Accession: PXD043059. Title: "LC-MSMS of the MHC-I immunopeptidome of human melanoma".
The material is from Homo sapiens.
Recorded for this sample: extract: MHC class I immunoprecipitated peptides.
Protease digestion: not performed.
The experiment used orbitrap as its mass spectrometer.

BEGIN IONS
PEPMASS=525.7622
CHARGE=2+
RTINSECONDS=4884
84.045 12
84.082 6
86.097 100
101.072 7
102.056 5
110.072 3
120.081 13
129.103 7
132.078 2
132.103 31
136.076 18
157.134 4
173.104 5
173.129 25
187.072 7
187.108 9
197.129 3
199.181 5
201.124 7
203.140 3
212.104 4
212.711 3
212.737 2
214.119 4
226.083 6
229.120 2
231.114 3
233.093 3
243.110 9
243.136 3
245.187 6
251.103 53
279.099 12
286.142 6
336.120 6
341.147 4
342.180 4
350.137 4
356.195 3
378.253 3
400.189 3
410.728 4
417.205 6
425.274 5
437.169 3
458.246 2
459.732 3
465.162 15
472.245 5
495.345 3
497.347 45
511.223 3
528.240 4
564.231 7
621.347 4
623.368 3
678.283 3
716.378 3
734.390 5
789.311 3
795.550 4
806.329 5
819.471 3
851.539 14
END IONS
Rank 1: DYGEVNQLL - 99%
PTMs: none
Calculated mass: 1049.5029 Da
Explained intensity: 58%
Observed mass: 1049.510 Da
Order not fixed by the main ion series: D1-Y2, N6-Q7
Annotation: 132.103 -> y1, 245.187 -> y2, 279.099 -> b2, 336.120 -> b3, 465.162 -> b4, 564.231 -> b5, 806.329 -> b7, 789.311 -> b7-NH3, 251.103 -> a2, 437.169 -> a4, 187.072 -> int. GE, 201.124 -> int. EV-CO, 214.119 -> int. VN, 229.120 -> int. EV, 243.110 -> int. NQ, 286.142 -> int. GEV, 342.180 -> int. VNQ, 350.137 -> int. YGE, 356.195 -> int. NQL, 84.045 -> immonium E-H2O, 86.097 -> immonium L/I, 101.072 -> immonium Q, 102.056 -> immonium E, 136.076 -> immonium Y